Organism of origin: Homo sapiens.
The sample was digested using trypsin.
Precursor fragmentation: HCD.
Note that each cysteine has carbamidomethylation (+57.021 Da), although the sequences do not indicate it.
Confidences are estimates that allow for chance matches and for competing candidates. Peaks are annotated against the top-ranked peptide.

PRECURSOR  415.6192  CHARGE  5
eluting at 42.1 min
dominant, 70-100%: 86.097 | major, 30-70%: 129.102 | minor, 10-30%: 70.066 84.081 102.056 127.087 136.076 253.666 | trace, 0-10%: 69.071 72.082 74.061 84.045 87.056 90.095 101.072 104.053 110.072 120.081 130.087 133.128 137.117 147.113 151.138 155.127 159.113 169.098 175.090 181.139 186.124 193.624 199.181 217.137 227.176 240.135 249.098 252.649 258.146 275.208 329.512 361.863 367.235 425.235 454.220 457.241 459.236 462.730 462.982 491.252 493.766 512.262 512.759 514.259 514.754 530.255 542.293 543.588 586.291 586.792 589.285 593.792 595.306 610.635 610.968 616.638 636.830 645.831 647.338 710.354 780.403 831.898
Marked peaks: y1+ = 147.113; y1++ = 74.061; y2+ = 275.208; y9++ = 595.306; y10++ = 645.831; y11++ = 710.354; y13++ = 831.898; y15+++ = 616.638; b2+ = 227.176; y1-H2O+ = 129.102; y1-NH3+ = 130.087; y3-H2O++ = 193.624; y4-H2O++ = 258.146; y8-NH3++ = 530.255; y9-NH3++ = 586.792; y10-H2O++ = 636.830; a2+ = 199.181; immonium E-H2O = 84.045; immonium K-NH3 = 84.081; immonium L/I = 86.097; immonium N = 87.056; immonium E = 102.056
Likeliest peptide: ILGKNEETLREEEEEKK, 90%
Modifications: none
Chemical formula: C87H148N24O34
Monoisotopic mass: 2073.0590 Da
Backbone bonds with an ion: 7 of 16
From protein: Small ribosomal subunit protein mS25 (MRPS25, P82663)
Position in protein: 105-121
Order taken from the database: G3-K4, N5-E6, L9-E15